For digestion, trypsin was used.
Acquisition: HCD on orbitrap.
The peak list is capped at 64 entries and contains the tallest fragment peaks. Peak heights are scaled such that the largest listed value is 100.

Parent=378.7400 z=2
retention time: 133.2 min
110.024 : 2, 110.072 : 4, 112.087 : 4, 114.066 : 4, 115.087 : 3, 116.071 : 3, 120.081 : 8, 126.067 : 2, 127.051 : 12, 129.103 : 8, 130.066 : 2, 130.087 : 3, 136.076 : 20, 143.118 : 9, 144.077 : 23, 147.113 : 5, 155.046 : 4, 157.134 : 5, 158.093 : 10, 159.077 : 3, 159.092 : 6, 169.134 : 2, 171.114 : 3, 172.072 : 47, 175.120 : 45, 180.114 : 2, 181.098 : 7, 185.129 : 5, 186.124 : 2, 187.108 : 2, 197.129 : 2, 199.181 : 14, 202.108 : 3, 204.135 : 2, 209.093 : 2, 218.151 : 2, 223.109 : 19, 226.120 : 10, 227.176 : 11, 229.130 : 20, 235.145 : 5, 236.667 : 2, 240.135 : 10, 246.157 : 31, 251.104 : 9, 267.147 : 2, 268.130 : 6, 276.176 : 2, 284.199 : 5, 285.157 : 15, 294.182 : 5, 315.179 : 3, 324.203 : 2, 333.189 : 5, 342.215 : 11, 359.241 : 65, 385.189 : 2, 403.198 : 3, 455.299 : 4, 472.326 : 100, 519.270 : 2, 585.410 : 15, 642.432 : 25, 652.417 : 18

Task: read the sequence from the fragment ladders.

With a charge of 2+, the precursor at m/z 378.7400 amounts to 755.465 Da as a neutral molecule.

Here is the y series, read from the C-terminus and starting from water plus a proton (19.018):
y1 175.120: +156.102 = R
y2 246.157: +71.037 = A
y3 359.241: +113.084 = L/I
y4 472.326: +113.085 = L/I
y5 585.410: +113.084 = L/I
y6 642.432: +57.022 = G
Final y -> MH+: 114.04 = N

The b series goes from the N-terminus, and its starting value is a proton (1.007):
b2 172.072: +171.065 = a gap consistent with G + N
b3 285.157: +113.085 = L/I

Answer: the peptide is NGLLLAR, with calculated mass 755.465 Da. The ladders do not distinguish L from I.

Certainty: high, 99%
Labelled peaks:
y1 +R	175.120
y2 +A	246.157
y3 +L	359.241
y4 +L	472.326
y4^2	236.667
y5 +L	585.410
y6 +G	642.432
b2 +NG	172.072
b3 +L	285.157
y1-NH3	158.093
y2-NH3	229.130
y3-NH3	342.215
y4-NH3	455.299
b2-NH3	155.046
b3-H2O	267.147
b3-NH3	268.130
a2	144.077
int. GL-CO	143.118
int. LA-CO	157.134
int. GL	171.114
int. LA	185.129
int. LL-CO	199.181
int. LL	227.176
int. GLL	284.199
Imm-R-NH3	112.087